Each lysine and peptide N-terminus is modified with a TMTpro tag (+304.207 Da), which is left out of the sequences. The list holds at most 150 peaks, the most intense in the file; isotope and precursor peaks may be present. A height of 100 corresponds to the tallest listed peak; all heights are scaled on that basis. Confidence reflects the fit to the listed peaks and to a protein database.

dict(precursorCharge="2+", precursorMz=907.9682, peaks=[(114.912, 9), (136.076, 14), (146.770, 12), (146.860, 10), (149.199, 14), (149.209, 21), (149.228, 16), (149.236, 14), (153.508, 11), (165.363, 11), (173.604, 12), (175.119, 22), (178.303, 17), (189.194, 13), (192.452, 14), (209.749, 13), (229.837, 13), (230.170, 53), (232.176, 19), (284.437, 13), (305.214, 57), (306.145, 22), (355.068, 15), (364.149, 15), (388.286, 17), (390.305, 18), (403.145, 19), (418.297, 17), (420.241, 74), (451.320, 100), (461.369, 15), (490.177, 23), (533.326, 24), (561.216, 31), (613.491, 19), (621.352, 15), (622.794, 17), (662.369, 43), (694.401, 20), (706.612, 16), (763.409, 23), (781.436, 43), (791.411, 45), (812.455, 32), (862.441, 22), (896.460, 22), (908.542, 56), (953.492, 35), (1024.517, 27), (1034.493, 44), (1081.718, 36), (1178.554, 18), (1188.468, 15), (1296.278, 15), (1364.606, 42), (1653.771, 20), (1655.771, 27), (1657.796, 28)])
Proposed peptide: DLEEAGDSGADK (99%)
Modified residues: only the fixed ones; Monoisotopic mass: 1813.9191 Da; Mass error: +1.5 ppm; Protein match: Golgi-specific brefeldin A-resistance guanine nucleotide exchange factor 1 (Gbf1, Q6DFZ1); Position in protein: 663-674; Order taken from the database: A10-D11
Identified fragments:
mz,ion
451.32,y1
420.24,b1
305.21,tag ion
791.41,b4
1034.49,b7
781.44,y5
662.37,b3
1364.61,b11
953.49,y7
1024.52,y8
533.33,b2
896.46,y6
862.44,b5
694.40,y4
1178.55,b9

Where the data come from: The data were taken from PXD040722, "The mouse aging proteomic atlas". The sample derives from Mus musculus. Experimental condition: strain: C57BL/6J; genotype: wild type; mixed in run: ages 6, 15, 24 and 30 months. Protein digestion was performed with trypsin. Note that the instrument was Orbitrap Fusion Lumos.